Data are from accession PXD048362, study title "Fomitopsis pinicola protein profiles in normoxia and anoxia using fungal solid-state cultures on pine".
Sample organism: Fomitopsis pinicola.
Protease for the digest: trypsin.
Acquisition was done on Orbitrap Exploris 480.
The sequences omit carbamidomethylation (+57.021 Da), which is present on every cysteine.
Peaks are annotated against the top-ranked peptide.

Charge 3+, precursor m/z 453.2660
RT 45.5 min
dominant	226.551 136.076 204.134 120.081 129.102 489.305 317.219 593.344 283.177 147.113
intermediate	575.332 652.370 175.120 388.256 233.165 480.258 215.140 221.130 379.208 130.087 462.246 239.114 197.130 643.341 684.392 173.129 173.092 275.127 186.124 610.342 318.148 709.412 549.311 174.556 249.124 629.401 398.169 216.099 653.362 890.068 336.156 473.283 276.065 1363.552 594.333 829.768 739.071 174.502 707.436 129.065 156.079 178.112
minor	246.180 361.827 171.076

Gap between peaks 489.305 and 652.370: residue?
It works out to 163.065, which fits tyrosine (Y) (residue mass 163.063).

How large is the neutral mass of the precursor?
That works out to 1356.776 Da: (m/z − 1.00728) × 3.

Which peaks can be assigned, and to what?
- y1-H2O, 129.10
- y1-NH3, 130.09
- imm Y, 136.08
- y1, 147.11
- y2-H2O, 186.12
- y2, 204.13
- y3, 317.22
- internal-YTA-H2O, 318.15
- internal-YTA, 336.16
- b3, 379.21
- y4, 388.26
- b4-H2O, 462.25
- b4, 480.26
- y5, 489.31
- b5-H2O, 575.33
- b5, 593.34
- y6, 652.37

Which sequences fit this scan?
IQHTLIYTALGK (99%)

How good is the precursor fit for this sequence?
The theoretical value, m/z 453.2661, yields a relative error of -0.3 ppm.

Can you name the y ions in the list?
y1, y2, y3, y4, y5 and y6.

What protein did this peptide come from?
Enoyl reductase (ER) domain-containing protein (FOMPIDRAFT_1031239, S8FKA1, Fomitopsis schrenkii), residues 262 to 273.